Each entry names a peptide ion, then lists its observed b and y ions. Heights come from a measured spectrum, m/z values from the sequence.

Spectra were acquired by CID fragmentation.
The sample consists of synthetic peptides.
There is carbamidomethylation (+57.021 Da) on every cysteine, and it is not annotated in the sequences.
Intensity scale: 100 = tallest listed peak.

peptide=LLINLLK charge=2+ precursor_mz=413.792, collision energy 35
> 147.113=2 (y1)
> 227.175=29 (b2)
> 244.166=1 (y4++)
> 260.197=2 (y2)
> 300.708=1 (y5++)
> 340.259=2 (b3)
> 357.250=1 (y6++)
> 373.281=1 (y3)
> 454.302=1 (b4)
> 487.324=7 (y4)
> 567.386=2 (b5)
> 600.408=100 (y5)
> 680.471=2 (b6)
> 713.492=7 (y6)

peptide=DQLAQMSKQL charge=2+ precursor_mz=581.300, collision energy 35
> 244.093=16 (b2)
> 260.160=12 (y2)
> 357.177=16 (b3)
> 388.255=8 (y3)
> 403.215=3 (y7++)
> 428.214=13 (b4)
> 451.724=12 (b8++)
> 475.287=16 (y4)
> 515.753=100 (b9++)
> 523.787=16 (y9++)
> 556.273=14 (b5)
> 606.328=9 (y5)
> 687.313=16 (b6)
> 734.387=12 (y6)
> 774.345=16 (b7)
> 805.424=17 (y7)
> 902.440=38 (b8)
> 918.508=11 (y8)
> 1030.499=16 (b9)
> 1046.566=1 (y9)

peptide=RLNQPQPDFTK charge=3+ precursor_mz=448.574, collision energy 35
> 147.113=1 (y1)
> 192.621=1 (b3++)
> 198.118=1 (y3++)
> 248.160=1 (y2)
> 256.651=4 (b4++)
> 270.192=2 (b2)
> 304.158=10 (y5++)
> 305.177=7 (b5++)
> 369.206=51 (b6++)
> 384.235=5 (b3)
> 395.229=2 (y3)
> 416.714=43 (y7++)
> 475.246=1 (b8++)
> 480.743=1 (y8++)
> 510.256=1 (y4)
> 512.294=58 (b4)
> 537.764=1 (y9++)
> 548.780=1 (b9++)
> 594.306=1 (y10++)
> 599.304=2 (b10++)
> 607.309=100 (y5)
> 609.347=4 (b5)
> 735.367=1 (y6)
> 737.405=4 (b6)
> 832.420=4 (y7)
> 834.458=1 (b7)
> 1096.553=1 (b9)

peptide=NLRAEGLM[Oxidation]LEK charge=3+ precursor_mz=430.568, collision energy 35
> 147.113=9 (y1)
> 192.621=2 (b3++)
> 195.123=1 (y3++)
> 228.134=16 (b2)
> 228.140=16 (b4++)
> 268.641=13 (y4++)
> 276.155=13 (y2)
> 292.661=14 (b5++)
> 321.172=3 (b6++)
> 325.183=10 (y5++)
> 353.694=20 (y6++)
> 377.714=13 (b7++)
> 384.235=4 (b3)
> 389.239=31 (y3)
> 418.215=4 (y7++)
> 451.232=7 (b8++)
> 453.734=5 (y8++)
> 455.272=2 (b4)
> 507.774=9 (b9++)
> 531.784=100 (y9++)
> 536.275=63 (y4)
> 572.295=16 (b10++)
> 584.315=17 (b5)
> 588.326=42 (y10++)
> 641.337=7 (b6)
> 649.359=5 (y5)
> 706.380=21 (y6)
> 754.421=3 (b7)
> 835.423=1 (y7)
> 901.456=1 (b8)
> 906.460=1 (y8)
> 1014.540=1 (b9)

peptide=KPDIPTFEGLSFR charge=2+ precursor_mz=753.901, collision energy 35
> 226.155=5 (b2)
> 322.187=1 (y2)
> 341.182=5 (b3)
> 400.221=1 (b7++)
> 409.219=7 (y3)
> 428.222=1 (y7++)
> 454.266=25 (b4)
> 464.742=1 (b8++)
> 478.745=2 (y8++)
> 493.253=3 (b9++)
> 522.303=3 (y4)
> 527.272=7 (y9++)
> 551.319=2 (b5)
> 579.325=14 (y5)
> 593.311=3 (b11++)
> 641.327=8 (y11++)
> 652.366=6 (b6)
> 666.845=5 (b12++)
> 689.854=23 (y12++)
> 708.367=14 (y6)
> 799.435=3 (b7)
> 855.436=5 (y7)
> 928.477=7 (b8)
> 956.484=6 (y8)
> 985.499=2 (b9)
> 1053.536=100 (y9)
> 1098.583=1 (b10)
> 1166.620=19 (y10)
> 1185.615=2 (b11)
> 1281.647=18 (y11)
> 1332.683=2 (b12)
> 1378.700=9 (y12)

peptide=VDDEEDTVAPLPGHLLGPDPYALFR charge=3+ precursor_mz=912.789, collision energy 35
> 322.187=1 (y2)
> 330.130=1 (b3)
> 335.190=1 (y5++)
> 435.271=1 (y3)
> 441.229=2 (y7++)
> 459.172=2 (b4)
> 506.309=2 (y4)
> 518.267=7 (y9++)
> 588.215=4 (b5)
> 631.351=2 (y11++)
> 669.372=4 (y5)
> 699.880=3 (y12++)
> 703.242=9 (b6)
> 728.391=7 (y13++)
> 738.336=3 (b14++)
> 766.425=43 (y6)
> 776.917=53 (y14++)
> 794.878=5 (b15++)
> 804.289=10 (b7)
> 833.459=10 (y15++)
> 851.420=11 (b16++)
> 881.452=8 (y7)
> 881.986=100 (y16++)
> 903.358=24 (b8)
> 917.504=4 (y17++)
> 928.457=2 (b18++)
> 967.038=33 (y18++)
> 974.395=16 (b9)
> 978.504=18 (y8)
> 985.971=4 (b19++)
> 1017.562=26 (y19++)
> 1035.526=36 (y9)
> 1071.448=2 (b10)
> 1075.076=35 (y20++)
> 1116.029=2 (b21++)
> 1139.597=18 (y21++)
> 1148.610=16 (y10)
> 1151.547=2 (b22++)
> 1184.532=11 (b11)
> 1204.118=5 (y22++)
> 1208.089=3 (b23++)
> 1261.632=17 (y23++)
> 1261.694=17 (y11)
> 1281.584=4 (b12)
> 1281.624=4 (b24++)
> 1319.145=4 (y24++)
> 1338.606=1 (b13)
> 1398.753=2 (y12)
> 1455.774=1 (y13)
> 1475.665=1 (b14)
> 1552.827=2 (y14)
> 1588.749=1 (b15)
> 1665.911=1 (y15)
> 1701.833=1 (b16)
> 1758.854=2 (b17)
> 1762.964=1 (y16)
> 1970.934=1 (b19)

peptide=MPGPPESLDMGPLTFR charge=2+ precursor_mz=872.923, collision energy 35
> 286.122=3 (b3)
> 322.187=4 (y2)
> 383.175=2 (b4)
> 423.235=8 (y3)
> 480.228=1 (b5)
> 525.276=3 (y9++)
> 536.319=4 (y4)
> 609.270=4 (b6)
> 633.313=15 (y11++)
> 633.372=15 (y5)
> 681.840=8 (y12++)
> 690.393=22 (y6)
> 696.302=9 (b7)
> 730.366=100 (y13++)
> 758.877=70 (y14++)
> 807.403=56 (y15++)
> 809.386=13 (b8)
> 821.434=48 (y7)
> 924.413=29 (b9)
> 936.461=28 (y8)
> 1049.545=12 (y9)
> 1055.454=6 (b10)
> 1112.475=6 (b11)
> 1136.577=18 (y10)
> 1209.528=1 (b12)
> 1265.620=4 (y11)
> 1322.612=2 (b13)
> 1362.672=22 (y12)
> 1423.660=1 (b14)
> 1459.725=7 (y13)
> 1516.746=12 (y14)
> 1570.728=6 (b15)
> 1613.799=1 (y15)

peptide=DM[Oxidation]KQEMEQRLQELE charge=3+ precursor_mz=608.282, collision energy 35
> 196.086=1 (b3++)
> 260.115=1 (b4++)
> 261.145=5 (y2)
> 263.070=1 (b2)
> 390.157=4 (b6++)
> 390.187=4 (y3)
> 391.165=2 (b3)
> 394.219=1 (y6++)
> 454.678=2 (b7++)
> 458.248=1 (y7++)
> 518.246=4 (y4)
> 518.707=4 (b8++)
> 519.223=3 (b4)
> 588.290=2 (y9++)
> 596.758=11 (b9++)
> 631.330=3 (y5)
> 648.266=1 (b5)
> 653.300=9 (b10++)
> 716.840=1 (y11++)
> 717.329=29 (b11++)
> 779.306=1 (b6)
> 780.888=3 (y12++)
> 781.851=72 (b12++)
> 787.431=2 (y6)
> 838.393=100 (b13++)
> 854.406=1 (y13++)
> 908.349=1 (b7)
> 915.489=1 (y7)
> 1036.407=1 (b8)
> 1044.532=1 (y8)
> 1175.573=1 (y9)
> 1192.509=1 (b9)
> 1304.615=1 (y10)
> 1433.651=1 (b11)

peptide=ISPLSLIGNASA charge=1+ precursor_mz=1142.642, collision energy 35
> 362.167=1 (y4)
> 411.260=3 (b4)
> 419.188=1 (y5)
> 498.292=3 (b5)
> 532.273=9 (y6)
> 611.376=21 (b6)
> 645.357=4 (y7)
> 724.460=32 (b7)
> 732.389=7 (y8)
> 781.482=8 (b8)
> 845.473=1 (y9)
> 895.525=18 (b9)
> 942.525=70 (y10)
> 966.562=100 (b10)
> 1029.557=1 (y11)
> 1053.594=35 (b11)

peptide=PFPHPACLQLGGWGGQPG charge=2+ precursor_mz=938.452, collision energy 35
> 301.151=1 (y3)
> 342.181=1 (b3)
> 358.172=2 (y4)
> 415.194=2 (y5)
> 479.240=6 (b4)
> 576.293=1 (b5)
> 581.297=1 (b10++)
> 601.273=2 (y6)
> 609.808=1 (b11++)
> 638.319=3 (b12++)
> 647.330=6 (b6)
> 658.294=2 (y7)
> 715.316=7 (y8)
> 731.358=12 (b13++)
> 759.869=9 (b14++)
> 767.865=2 (y15++)
> 788.380=10 (b15++)
> 807.361=11 (b7)
> 816.391=14 (y16++)
> 828.400=10 (y9)
> 852.409=100 (b16++)
> 889.925=4 (y17++)
> 900.936=7 (b17++)
> 920.445=35 (b8)
> 956.458=3 (y10)
> 1048.503=17 (b9)
> 1069.542=2 (y11)
> 1161.587=22 (b10)
> 1218.609=11 (b11)
> 1229.573=2 (y12)
> 1275.630=8 (b12)
> 1397.663=12 (y14)
> 1461.710=13 (b13)
> 1518.731=5 (b14)
> 1534.722=1 (y15)
> 1575.753=4 (b15)
> 1631.775=1 (y16)
> 1703.811=10 (b16)
> 1778.843=1 (y17)

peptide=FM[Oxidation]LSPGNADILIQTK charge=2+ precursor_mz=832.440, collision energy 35
> 248.160=1 (y2)
> 295.111=12 (b2)
> 376.219=8 (y3)
> 408.195=10 (b3)
> 451.271=1 (y8++)
> 489.303=7 (y4)
> 495.227=21 (b4)
> 508.293=1 (y9++)
> 536.803=1 (y10++)
> 585.330=6 (y11++)
> 592.280=1 (b5)
> 602.387=10 (y5)
> 628.846=1 (y12++)
> 649.301=1 (b6)
> 685.388=3 (y13++)
> 715.471=6 (y6)
> 758.906=4 (y14++)
> 763.344=3 (b7)
> 901.535=7 (y8)
> 949.408=2 (b9)
> 1015.578=2 (y9)
> 1062.492=4 (b10)
> 1072.600=4 (y10)
> 1169.652=100 (y11)
> 1175.577=4 (b11)
> 1256.684=21 (y12)
> 1288.661=7 (b12)
> 1369.769=19 (y13)
> 1416.719=3 (b13)
> 1516.804=1 (y14)
> 1517.767=1 (b14)

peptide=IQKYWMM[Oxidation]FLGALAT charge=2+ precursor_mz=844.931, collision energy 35
> 242.150=2 (b2)
> 304.187=2 (y3)
> 370.245=5 (b3)
> 375.224=1 (y4)
> 432.245=4 (y5)
> 499.235=1 (b7++)
> 533.308=8 (b4)
> 545.329=8 (y6)
> 572.770=1 (b8++)
> 629.312=5 (b9++)
> 657.822=4 (b10++)
> 692.398=13 (y7)
> 693.341=49 (b11++)
> 719.388=17 (b5)
> 724.359=3 (y12++)
> 749.883=66 (b12++)
> 785.401=100 (b13++)
> 788.389=3 (y13++)
> 850.428=1 (b6)
> 970.474=7 (y9)
> 997.463=17 (b7)
> 1144.532=30 (b8)
> 1156.553=6 (y10)
> 1257.616=39 (b9)
> 1314.637=7 (b10)
> 1319.616=3 (y11)
> 1385.674=27 (b11)
> 1447.711=9 (y12)
> 1498.759=6 (b12)

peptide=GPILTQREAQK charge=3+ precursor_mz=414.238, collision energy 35
> 147.113=1 (y1)
> 155.081=16 (b2)
> 238.129=1 (y4++)
> 268.166=14 (b3)
> 275.171=1 (y2)
> 316.180=1 (y5++)
> 346.208=1 (y3)
> 380.209=7 (y6++)
> 381.250=8 (b4)
> 383.732=1 (b7++)
> 430.733=42 (y7++)
> 448.253=1 (b8++)
> 475.251=1 (y4)
> 482.297=2 (b5)
> 483.772=1 (b9++)
> 487.275=100 (y8++)
> 543.817=89 (y9++)
> 547.801=1 (b10++)
> 592.343=1 (y10++)
> 610.356=1 (b6)
> 631.352=1 (y5)
> 759.411=1 (y6)
> 860.458=1 (y7)
> 895.500=1 (b8)
> 966.537=1 (b9)

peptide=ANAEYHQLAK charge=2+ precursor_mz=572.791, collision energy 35
> 186.087=15 (b2)
> 218.150=9 (y2)
> 257.124=13 (b3)
> 331.234=10 (y3)
> 380.211=6 (y6++)
> 386.167=9 (b4)
> 407.678=1 (b7++)
> 444.732=5 (y7++)
> 459.293=23 (y4)
> 480.251=100 (y8++)
> 499.738=2 (b9++)
> 537.272=38 (y9++)
> 549.230=6 (b5)
> 596.352=43 (y5)
> 686.289=17 (b6)
> 759.415=63 (y6)
> 814.348=13 (b7)
> 888.457=40 (y7)
> 927.432=17 (b8)
> 959.495=31 (y8)
> 998.469=29 (b9)
> 1073.537=1 (y9)